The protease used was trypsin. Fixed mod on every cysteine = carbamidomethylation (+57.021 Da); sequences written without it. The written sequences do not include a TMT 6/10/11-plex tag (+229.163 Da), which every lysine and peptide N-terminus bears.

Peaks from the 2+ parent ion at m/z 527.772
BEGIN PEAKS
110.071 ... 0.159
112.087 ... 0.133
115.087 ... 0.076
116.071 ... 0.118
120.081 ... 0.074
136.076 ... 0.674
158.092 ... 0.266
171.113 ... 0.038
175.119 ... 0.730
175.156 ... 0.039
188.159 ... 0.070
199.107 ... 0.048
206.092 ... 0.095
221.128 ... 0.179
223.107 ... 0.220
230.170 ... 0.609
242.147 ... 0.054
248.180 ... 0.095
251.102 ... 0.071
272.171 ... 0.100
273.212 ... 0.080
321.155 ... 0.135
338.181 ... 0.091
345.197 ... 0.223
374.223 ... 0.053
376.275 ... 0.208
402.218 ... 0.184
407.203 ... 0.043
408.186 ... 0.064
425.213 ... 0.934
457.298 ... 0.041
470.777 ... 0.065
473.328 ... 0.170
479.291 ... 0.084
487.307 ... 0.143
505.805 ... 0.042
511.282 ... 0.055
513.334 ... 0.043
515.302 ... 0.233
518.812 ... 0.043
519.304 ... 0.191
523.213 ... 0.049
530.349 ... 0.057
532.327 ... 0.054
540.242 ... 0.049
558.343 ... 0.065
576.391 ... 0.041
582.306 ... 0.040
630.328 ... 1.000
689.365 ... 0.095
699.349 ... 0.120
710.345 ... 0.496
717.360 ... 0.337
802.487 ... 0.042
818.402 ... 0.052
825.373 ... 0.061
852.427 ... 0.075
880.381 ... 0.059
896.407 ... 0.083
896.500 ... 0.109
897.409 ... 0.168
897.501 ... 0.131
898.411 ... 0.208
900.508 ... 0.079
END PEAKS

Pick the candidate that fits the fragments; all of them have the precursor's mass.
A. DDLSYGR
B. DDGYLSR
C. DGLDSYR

Answer: C
Match counts for b and y ions: 3 for A, 3 for B and 10 for C.

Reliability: confident
Ion assignments: Imm-R-NH3 at 112.087, Imm-Y at 136.076, y1-NH3 at 158.092, internal GL at 171.113, y1 at 175.119, internal SY-CO at 223.107, tag ion at 230.170, internal SY at 251.102, y2-NH3 at 321.155, y2 at 338.181, b1 at 345.197, a2 at 374.223, b2 at 402.218, y3-H2O at 407.203, y3-NH3 at 408.186, y3 at 425.213, a3 at 487.307, b3 at 515.302, y4-NH3 at 523.213, y4 at 540.242, b4 at 630.328, a5 at 689.365, b5-H2O at 699.349, y6 at 710.345, b5 at 717.360